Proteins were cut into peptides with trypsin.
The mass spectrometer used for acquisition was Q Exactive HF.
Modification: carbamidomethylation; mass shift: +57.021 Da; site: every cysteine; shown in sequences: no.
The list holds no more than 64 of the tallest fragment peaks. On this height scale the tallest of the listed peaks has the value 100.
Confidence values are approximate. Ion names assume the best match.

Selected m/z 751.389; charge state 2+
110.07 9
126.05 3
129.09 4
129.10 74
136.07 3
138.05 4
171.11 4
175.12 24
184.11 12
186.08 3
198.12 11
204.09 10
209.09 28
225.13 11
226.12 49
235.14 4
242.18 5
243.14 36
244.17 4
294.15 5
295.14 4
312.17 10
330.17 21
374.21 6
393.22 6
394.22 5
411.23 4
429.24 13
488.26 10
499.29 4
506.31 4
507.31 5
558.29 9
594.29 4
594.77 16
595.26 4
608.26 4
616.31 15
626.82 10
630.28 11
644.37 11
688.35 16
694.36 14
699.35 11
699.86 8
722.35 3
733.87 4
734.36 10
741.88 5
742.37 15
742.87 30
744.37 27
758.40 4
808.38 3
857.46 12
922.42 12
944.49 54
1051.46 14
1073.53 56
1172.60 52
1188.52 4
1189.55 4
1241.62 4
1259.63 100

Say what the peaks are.
1259.63 -> y_11; 1073.53 -> y_9; 944.49 -> y_8; 1172.60 -> y_10; 226.12 -> b_2-NH3; 243.14 -> b_2; 742.87 -> precursor-NH3²⁺; 744.37 -> y_6; 175.12 -> y_1; 330.17 -> b_3; 742.37 -> precursor-H2O²⁺; 616.31 -> y_5; 429.24 -> b_4; 857.46 -> y_7; 225.13 -> b_2-H2O; 312.17 -> b_3-H2O; 488.26 -> y_4; 558.29 -> b_5; 374.21 -> y_3; 1241.62 -> y_11-H2O; 758.40 -> b_7; 411.23 -> b_4-H2O

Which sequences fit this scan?
NKSVESLQQNAQR 0.99

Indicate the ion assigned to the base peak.
Assignment for m/z 1259.63: y_11, i.e. the last 11 residues (SVESLQQNAQR), charge 1+.

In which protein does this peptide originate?
60S ribosomal protein L13 (100116342, K7IV97), residues 102 to 114.

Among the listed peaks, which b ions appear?
b2, b3, b4, b5 and b7.